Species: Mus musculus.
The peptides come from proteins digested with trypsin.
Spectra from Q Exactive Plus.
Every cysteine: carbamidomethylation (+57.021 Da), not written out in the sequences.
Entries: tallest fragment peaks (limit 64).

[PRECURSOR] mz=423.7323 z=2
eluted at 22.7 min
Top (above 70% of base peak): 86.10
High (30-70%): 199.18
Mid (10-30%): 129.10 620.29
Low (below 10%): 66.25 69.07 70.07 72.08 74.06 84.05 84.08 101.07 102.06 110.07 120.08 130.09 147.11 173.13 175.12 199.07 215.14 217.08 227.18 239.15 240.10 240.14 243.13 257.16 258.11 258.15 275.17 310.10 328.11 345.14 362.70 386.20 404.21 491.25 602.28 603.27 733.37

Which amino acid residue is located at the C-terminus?
Lysine, written K.

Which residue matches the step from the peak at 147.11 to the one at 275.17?
The match is glutamine (Q): gap 128.06, residue mass 128.06.

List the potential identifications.
IIESEQK (firm)

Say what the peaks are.
y1 147.11 | y2 275.17 | y3 404.21 | y4 491.25 | y5 620.29 | y6 733.37 | b2 227.18 | y1-H2O 129.10 | y1-NH3 130.09 | y2-H2O 257.16 | y2-NH3 258.15 | y3-H2O 386.20 | y5-H2O 602.28 | a2 199.18 | int(ES-H2O) 199.07 | int(IE-CO) 215.14 | int(ES) 217.08 | int(EQ-H2O) 240.10 | int(IE) 243.13 | int(EQ) 258.11 | int(SEQ) 345.14 | imm(E-H2O) 84.05 | imm(K-NH3) 84.08 | imm(L/I) 86.10 | imm(Q) 101.07 | imm(E) 102.06

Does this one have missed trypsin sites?
No, none.

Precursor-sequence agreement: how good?
Calc. m/z 423.7320, error +0.7 ppm.

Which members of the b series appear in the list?
b2.

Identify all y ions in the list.
y1, y2, y3, y4, y5 and y6.